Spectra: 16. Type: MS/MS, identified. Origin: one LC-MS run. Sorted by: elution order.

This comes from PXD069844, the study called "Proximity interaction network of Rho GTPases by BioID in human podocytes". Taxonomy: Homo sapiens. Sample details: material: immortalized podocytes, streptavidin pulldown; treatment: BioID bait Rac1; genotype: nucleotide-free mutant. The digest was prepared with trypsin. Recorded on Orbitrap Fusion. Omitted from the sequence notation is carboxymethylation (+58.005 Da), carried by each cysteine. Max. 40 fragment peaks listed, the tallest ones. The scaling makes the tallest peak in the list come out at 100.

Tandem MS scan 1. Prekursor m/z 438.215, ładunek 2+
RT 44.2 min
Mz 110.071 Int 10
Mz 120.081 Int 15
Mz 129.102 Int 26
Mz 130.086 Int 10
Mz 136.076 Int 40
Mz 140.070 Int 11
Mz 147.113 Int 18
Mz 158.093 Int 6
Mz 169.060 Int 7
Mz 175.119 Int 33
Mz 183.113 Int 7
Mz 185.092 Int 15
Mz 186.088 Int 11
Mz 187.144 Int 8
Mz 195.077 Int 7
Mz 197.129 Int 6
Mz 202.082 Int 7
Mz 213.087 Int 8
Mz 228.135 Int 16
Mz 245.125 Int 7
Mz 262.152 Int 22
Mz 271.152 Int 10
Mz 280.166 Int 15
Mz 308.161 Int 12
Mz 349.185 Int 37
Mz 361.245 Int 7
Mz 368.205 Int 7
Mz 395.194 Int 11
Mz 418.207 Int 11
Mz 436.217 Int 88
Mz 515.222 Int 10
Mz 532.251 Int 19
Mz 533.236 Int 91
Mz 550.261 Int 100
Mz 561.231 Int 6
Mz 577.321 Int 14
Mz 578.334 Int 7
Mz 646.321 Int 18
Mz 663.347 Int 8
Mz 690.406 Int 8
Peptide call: [-17.0265]-QTLNSSSR - high, 99%
Backbone bonds with an ion: 6 of 7
Peak identities:
- 550.261: y5
- 533.236: y5-NH3
- 436.217: y4
- 349.185: y3
- 175.119: y1
- 262.152: y2
- 532.251: y5-H2O
- 646.321: y6-NH3
- 228.135: internal-LN
- 185.092: a2
- 308.161: b3-H2O
- 418.207: y4-H2O
- 663.347: y6
- 213.087: b2
- 245.125: y2-NH3
- 202.082: internal-NS
- 195.077: b2-H2O
- 158.093: y1-NH3

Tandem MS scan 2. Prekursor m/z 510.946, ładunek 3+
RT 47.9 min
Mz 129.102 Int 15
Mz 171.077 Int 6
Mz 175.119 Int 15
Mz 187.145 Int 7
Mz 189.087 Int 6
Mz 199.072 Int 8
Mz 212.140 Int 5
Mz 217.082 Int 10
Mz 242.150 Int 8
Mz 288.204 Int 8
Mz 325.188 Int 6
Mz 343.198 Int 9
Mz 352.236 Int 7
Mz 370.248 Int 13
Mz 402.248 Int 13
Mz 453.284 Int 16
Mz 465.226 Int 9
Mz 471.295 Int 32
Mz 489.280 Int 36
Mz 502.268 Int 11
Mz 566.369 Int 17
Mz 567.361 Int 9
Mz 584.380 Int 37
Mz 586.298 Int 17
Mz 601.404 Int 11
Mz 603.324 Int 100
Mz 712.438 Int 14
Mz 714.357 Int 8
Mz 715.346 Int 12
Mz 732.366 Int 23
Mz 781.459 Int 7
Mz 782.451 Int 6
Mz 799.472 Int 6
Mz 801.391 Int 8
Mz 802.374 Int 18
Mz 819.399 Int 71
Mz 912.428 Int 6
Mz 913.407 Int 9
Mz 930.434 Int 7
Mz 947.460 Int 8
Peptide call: KLQTLQSENSNLR - high, 99%
Backbone bonds with an ion: 10 of 12; Taxon: Homo sapiens
Peak identities:
- 603.324: y5
- 819.399: y7
- 584.380: b5
- 489.280: y4
- 471.295: b4
- 732.366: y6
- 802.374: y7-NH3
- 586.298: y5-NH3
- 566.369: b5-H2O
- 453.284: b4-H2O
- 175.119: y1
- 712.438: b6
- 402.248: y3
- 370.248: b3
- 715.346: y6-NH3
- 217.082: internal-SE
- 465.226: y8-H2O^2+
- 343.198: internal-LQT
- 714.357: y6-H2O
- 801.391: y7-H2O
- 288.204: y2
- 947.460: y8
- 199.072: internal-SE-H2O
- 242.150: internal-LQ
- 930.434: y8-NH3
- 781.459: b7-H2O
- 352.236: b3-H2O
- 799.472: b7
- 189.087: internal-SE-CO
- 782.451: b7-NH3
- 325.188: internal-LQT-H2O

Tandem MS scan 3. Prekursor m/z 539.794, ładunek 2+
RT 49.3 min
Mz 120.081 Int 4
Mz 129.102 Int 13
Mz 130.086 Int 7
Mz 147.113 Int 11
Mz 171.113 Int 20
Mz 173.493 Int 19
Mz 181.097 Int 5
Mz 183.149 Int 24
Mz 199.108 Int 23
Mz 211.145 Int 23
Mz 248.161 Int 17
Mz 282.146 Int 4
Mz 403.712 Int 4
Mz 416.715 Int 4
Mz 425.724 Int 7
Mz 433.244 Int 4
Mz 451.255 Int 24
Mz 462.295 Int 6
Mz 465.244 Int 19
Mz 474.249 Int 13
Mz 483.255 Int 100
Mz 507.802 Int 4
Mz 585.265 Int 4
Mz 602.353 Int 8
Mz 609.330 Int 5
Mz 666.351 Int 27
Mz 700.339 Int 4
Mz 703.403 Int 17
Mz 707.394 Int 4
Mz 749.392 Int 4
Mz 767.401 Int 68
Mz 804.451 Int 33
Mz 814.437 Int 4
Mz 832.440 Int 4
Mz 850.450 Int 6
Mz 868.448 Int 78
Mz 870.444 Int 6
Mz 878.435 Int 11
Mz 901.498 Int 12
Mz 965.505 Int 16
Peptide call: LPTTGM[+15.9949]TITK - high, 99%
Backbone bonds with an ion: 8 of 9; Taxon: Homo sapiens
Peak identities:
- 483.255: y9^2+
- 868.448: y8
- 767.401: y7
- 804.451: y8-CH4SO
- 666.351: y6
- 183.149: a2
- 451.255: y9-CH4SO^2+
- 199.108: internal-PT
- 211.145: b2
- 171.113: internal-PT-CO
- 248.161: y2
- 703.403: y7-CH4SO
- 965.505: y9
- 474.249: y9-H2O^2+
- 129.102: y1-H2O
- 901.498: y9-CH4SO
- 147.113: y1
- 602.353: y6-CH4SO
- 425.724: y8-H2O^2+
- 130.086: y1-NH3
- 462.295: y4
- 609.330: y5
- 181.097: internal-PT-H2O
- 700.339: b7-H2O
- 749.392: y7-H2O

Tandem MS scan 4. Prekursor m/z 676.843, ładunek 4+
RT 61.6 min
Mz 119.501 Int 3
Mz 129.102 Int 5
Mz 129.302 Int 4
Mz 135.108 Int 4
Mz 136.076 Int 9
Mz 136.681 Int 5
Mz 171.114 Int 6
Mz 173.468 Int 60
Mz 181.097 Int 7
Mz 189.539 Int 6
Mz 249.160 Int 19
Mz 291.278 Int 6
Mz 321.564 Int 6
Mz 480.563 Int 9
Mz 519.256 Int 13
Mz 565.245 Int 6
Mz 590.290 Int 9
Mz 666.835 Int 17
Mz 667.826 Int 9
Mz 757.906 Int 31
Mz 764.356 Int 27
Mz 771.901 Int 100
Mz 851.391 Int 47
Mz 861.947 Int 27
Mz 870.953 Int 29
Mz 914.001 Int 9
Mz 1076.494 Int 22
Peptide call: LREQGTESRSSTPLPTISSSAENTR - fairly high, 90%
Backbone bonds with an ion: 7 of 24; Taxon: Homo sapiens
Peak identities:
- 771.901: b14^2+
- 851.391: y8
- 870.953: b16^2+
- 861.947: b16-H2O^2+
- 764.356: y7
- 666.835: b12^2+
- 519.256: y4
- 590.290: y5

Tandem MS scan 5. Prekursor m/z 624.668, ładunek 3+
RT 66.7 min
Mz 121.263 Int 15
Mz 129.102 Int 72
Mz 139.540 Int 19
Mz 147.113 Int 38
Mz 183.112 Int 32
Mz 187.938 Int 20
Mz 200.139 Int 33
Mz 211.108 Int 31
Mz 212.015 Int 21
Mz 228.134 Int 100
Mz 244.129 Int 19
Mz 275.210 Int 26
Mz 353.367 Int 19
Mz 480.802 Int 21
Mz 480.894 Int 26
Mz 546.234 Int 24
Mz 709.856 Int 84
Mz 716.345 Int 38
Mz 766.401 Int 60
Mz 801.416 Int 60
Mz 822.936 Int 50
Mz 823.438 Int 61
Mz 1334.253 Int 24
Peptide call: LNLLTCQVKPNAEDKK - fairly high, 90%
Backbone bonds with an ion: 6 of 15; Taxon: Homo sapiens
Peak identities:
- 228.134: b2
- 709.856: y12^2+
- 129.102: y1-H2O
- 823.438: y14^2+ iso1
- 766.401: y13^2+
- 801.416: y7
- 822.936: y14^2+
- 147.113: y1
- 200.139: a2
- 211.108: b2-NH3
- 275.210: y2
- 244.129: internal-DK

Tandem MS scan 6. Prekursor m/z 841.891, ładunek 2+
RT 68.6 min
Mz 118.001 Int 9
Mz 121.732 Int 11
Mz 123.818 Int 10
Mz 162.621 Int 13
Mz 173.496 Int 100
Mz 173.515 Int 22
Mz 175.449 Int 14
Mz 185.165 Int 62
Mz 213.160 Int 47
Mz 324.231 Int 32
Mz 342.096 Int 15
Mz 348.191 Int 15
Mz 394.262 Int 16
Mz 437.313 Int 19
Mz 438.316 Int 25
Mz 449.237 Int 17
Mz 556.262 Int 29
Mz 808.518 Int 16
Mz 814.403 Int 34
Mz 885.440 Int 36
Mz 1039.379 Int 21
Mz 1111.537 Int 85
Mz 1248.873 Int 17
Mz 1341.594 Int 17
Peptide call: VLEDDPEATYTTSGGK - fairly high, 90%
Backbone bonds with an ion: 7 of 15; Taxon: Homo sapiens
Peak identities:
- 1111.537: y11
- 185.165: a2
- 213.160: b2
- 885.440: y9
- 814.403: y8
- 1341.594: y13
- 449.237: y5
- 348.191: y4

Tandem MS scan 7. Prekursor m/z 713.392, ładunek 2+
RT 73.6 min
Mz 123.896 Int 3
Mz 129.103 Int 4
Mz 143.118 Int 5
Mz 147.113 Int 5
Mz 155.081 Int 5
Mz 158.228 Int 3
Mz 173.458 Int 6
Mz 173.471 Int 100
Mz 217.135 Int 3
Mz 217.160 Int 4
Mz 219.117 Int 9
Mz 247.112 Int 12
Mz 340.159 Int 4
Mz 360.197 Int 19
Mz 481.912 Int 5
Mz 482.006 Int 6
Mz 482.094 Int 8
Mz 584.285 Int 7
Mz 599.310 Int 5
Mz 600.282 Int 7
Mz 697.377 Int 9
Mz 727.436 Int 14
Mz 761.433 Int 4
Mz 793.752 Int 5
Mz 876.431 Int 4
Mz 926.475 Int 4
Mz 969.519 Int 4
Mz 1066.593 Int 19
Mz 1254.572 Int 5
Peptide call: M[+15.9949]VIPNQPPLTATK - fairly high, 90%
Backbone bonds with an ion: 4 of 12; Taxon: Homo sapiens
Peak identities:
- 1066.593: y10
- 360.197: b3
- 727.436: y7
- 247.112: b2
- 219.117: a2
- 147.113: y1
- 876.431: b8-NH3
- 129.103: y1-H2O

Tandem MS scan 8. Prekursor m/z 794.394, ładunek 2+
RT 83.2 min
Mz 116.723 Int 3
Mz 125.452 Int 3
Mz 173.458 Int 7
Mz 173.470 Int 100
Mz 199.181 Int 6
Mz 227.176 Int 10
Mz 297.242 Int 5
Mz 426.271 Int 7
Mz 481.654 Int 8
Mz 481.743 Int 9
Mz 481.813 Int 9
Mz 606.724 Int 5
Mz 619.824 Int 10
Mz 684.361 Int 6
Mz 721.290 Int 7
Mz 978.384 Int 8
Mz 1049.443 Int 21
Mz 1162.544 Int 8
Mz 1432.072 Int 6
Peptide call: LLAQLAQECQEQR - fairly high, 90%
Backbone bonds with an ion: 5 of 12; Taxon: Homo sapiens
Peak identities:
- 1049.443: y8
- 227.176: b2
- 978.384: y7
- 721.290: y5
- 426.271: b4
- 199.181: a2

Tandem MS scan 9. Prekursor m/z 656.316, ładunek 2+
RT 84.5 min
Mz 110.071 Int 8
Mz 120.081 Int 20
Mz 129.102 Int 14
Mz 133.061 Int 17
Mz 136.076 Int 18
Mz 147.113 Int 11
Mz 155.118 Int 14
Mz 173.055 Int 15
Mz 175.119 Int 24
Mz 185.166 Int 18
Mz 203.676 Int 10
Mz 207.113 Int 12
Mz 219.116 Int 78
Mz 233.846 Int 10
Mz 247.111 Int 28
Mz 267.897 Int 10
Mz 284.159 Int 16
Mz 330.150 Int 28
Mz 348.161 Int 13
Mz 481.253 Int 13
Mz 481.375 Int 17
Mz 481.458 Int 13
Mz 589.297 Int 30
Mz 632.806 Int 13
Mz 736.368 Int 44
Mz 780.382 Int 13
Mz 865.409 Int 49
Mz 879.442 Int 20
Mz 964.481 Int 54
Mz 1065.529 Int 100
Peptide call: M[+15.9949]VTVEFADEVR - high, 99%
Backbone bonds with an ion: 6 of 10; Taxon: Homo sapiens
Peak identities:
- 1065.529: y9
- 219.116: a2
- 964.481: y8
- 865.409: y7
- 736.368: y6
- 589.297: y5
- 330.150: b3-H2O
- 247.111: b2
- 175.119: y1
- 120.081: F immonium
- 284.159: b3-CH4SO
- 348.161: b3

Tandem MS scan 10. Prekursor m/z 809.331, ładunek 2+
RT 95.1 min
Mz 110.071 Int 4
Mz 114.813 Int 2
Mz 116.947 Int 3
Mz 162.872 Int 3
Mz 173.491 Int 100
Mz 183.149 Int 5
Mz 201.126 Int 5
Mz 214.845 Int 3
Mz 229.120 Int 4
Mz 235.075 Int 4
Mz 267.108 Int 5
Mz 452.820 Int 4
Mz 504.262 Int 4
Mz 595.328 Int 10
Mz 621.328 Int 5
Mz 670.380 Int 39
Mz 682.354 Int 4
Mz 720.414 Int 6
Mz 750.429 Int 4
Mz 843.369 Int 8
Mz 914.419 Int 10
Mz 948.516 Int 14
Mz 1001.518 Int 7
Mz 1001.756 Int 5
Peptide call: VEDACQACSPGFFK - fairly high, 90%
Backbone bonds with an ion: 5 of 13; Taxon: Homo sapiens
Peak identities:
- 595.328: y5
- 914.419: y8
- 843.369: y7
- 201.126: a2
- 682.354: y6
- 229.120: b2

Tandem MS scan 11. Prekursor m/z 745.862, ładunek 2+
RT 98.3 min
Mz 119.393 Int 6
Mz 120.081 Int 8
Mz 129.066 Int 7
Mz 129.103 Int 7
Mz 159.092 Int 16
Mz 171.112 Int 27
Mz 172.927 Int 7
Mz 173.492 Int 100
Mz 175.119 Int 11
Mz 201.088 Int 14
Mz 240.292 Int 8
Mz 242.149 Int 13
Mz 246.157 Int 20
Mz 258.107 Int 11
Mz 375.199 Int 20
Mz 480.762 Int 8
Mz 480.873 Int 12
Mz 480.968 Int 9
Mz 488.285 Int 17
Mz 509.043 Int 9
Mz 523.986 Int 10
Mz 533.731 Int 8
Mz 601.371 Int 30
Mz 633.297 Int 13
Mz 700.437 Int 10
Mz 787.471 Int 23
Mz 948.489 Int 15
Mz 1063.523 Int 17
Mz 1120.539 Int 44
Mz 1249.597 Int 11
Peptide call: LGAEGDCSVLLEAR - high, 99%
Backbone bonds with an ion: 12 of 13; Taxon: Homo sapiens
Peak identities:
- 1120.539: y10
- 601.371: y5
- 171.112: b2
- 787.471: y7
- 246.157: y2
- 375.199: y3
- 488.285: y4
- 1063.523: y9
- 948.489: y8
- 201.088: internal-AE
- 242.149: b3
- 175.119: y1
- 258.107: internal-GAE
- 1249.597: y11
- 700.437: y6
- 129.066: internal-GA

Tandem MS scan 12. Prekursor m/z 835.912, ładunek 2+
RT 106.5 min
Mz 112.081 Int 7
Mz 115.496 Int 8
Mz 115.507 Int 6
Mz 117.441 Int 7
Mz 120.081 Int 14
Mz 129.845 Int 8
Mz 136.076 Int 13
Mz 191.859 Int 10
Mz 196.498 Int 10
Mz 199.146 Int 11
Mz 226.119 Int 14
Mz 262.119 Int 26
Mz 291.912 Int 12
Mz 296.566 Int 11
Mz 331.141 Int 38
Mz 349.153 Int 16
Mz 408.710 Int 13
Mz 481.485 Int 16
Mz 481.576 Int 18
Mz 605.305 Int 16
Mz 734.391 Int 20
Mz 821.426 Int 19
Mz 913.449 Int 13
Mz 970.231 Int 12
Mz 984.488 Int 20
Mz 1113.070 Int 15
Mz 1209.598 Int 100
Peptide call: FNSLPQYSPVTFDR - fairly high, 90%
Backbone bonds with an ion: 6 of 13; Taxon: Homo sapiens
Peak identities:
- 1209.598: y10
- 331.141: b3-H2O
- 262.119: b2
- 984.488: y8
- 734.391: y6
- 821.426: y7
- 605.305: y10^2+
- 349.153: b3
- 226.119: internal-PQ
- 120.081: F immonium
- 136.076: Y immonium

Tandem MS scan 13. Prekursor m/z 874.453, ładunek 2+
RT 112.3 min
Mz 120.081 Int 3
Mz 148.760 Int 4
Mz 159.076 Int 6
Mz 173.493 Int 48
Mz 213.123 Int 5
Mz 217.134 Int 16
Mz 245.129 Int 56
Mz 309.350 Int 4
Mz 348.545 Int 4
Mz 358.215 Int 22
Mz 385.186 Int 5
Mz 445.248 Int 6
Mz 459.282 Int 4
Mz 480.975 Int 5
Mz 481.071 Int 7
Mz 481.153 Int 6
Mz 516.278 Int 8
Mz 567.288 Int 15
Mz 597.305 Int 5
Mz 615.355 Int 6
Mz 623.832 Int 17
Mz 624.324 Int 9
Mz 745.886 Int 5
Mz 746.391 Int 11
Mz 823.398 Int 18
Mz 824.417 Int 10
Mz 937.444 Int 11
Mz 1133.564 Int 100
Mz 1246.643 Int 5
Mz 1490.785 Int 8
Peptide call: SAVPFLPVNPEYSATR - fairly high, 90%
Backbone bonds with an ion: 7 of 15; Taxon: Homo sapiens
Peak identities:
- 1133.564: y10
- 245.129: internal-PF
- 358.215: internal-PFL
- 823.398: y7
- 623.832: y11^2+
- 217.134: internal-PF-CO
- 567.288: y10^2+
- 937.444: y8
- 1490.785: y13
- 159.076: b2
- 615.355: b6
- 1246.643: y11
- 597.305: y5
- 745.886: y13^2+
- 120.081: F immonium

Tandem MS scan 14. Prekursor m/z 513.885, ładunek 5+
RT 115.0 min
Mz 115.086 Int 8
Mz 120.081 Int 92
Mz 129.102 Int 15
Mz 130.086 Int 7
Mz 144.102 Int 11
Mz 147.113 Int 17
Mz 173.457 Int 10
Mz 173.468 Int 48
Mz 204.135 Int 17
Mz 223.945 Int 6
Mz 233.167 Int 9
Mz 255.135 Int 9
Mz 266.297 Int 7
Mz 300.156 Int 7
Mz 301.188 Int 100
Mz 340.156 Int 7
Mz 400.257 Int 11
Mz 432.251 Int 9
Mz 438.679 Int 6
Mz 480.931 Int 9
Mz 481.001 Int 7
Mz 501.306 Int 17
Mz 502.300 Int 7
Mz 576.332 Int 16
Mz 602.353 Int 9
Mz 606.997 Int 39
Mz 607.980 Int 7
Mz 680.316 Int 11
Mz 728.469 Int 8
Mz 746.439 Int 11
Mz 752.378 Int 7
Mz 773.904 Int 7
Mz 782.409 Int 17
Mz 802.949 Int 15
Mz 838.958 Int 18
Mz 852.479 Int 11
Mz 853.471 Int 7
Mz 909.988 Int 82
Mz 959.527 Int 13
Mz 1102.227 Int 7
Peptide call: AAINKHIQTLRDWGVDVFTVPGK - fairly high, 90%
Backbone bonds with an ion: 9 of 22; Taxon: Escherichia coli
Peak identities:
- 301.188: y3
- 120.081: F immonium
- 909.988: b16^2+
- 606.997: b16^3+
- 204.135: y2
- 147.113: y1
- 501.306: y5
- 129.102: y1-H2O
- 802.949: b14^2+
- 959.527: b17^2+
- 400.257: y4
- 852.479: b15^2+
- 115.086: a2
- 130.086: y1-NH3

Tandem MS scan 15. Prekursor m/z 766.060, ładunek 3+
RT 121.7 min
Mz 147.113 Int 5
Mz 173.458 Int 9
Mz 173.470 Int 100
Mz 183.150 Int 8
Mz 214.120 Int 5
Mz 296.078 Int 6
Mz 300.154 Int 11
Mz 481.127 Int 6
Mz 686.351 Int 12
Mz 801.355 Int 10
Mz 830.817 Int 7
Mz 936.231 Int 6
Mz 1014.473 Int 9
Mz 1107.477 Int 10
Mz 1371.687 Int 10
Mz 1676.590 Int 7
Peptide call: LGEINVIGEPFLNVNCEHIK - fairly high, 90%
Backbone bonds with an ion: 5 of 19; Taxon: Homo sapiens
Peak identities:
- 686.351: y11^2+
- 300.154: b3
- 1371.687: y11
- 801.355: y6
- 1014.473: y8
- 147.113: y1

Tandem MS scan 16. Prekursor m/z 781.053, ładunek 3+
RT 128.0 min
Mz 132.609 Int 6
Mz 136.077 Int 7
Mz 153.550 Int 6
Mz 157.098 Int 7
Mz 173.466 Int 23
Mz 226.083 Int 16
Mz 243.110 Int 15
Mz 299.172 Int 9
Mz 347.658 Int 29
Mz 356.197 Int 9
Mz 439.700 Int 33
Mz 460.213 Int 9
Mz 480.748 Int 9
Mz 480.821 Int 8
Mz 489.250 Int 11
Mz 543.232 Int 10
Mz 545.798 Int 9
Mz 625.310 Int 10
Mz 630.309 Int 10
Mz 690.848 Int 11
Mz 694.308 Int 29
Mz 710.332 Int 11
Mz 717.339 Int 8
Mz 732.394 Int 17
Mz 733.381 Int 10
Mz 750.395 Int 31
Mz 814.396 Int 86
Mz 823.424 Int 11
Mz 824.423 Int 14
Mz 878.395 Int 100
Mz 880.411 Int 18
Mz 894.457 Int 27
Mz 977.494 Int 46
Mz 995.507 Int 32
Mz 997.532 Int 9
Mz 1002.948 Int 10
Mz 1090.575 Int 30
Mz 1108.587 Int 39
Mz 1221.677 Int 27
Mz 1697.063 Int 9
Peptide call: [-17.0265]-QGAIYHGLATLLNQPSPM[+15.9949]M[+15.9949]QR - fairly high, 90%
Backbone bonds with an ion: 8 of 20; Taxon: Homo sapiens
Peak identities:
- 878.395: y7
- 814.396: y7-CH4SO
- 977.494: b10-H2O
- 1108.587: b11
- 439.700: y7^2+
- 995.507: b10
- 1090.575: b11-H2O
- 347.658: y5^2+
- 694.308: y5
- 1221.677: b12
- 894.457: b9
- 732.394: b14^2+
- 243.110: internal-NQ
- 489.250: b10-H2O^2+
- 823.424: b8
- 710.332: b7
- 630.309: y5-CH4SO
- 356.197: internal-LNQ
- 545.798: b11-H2O^2+
- 717.339: y6-CH4SO
- 136.077: Y immonium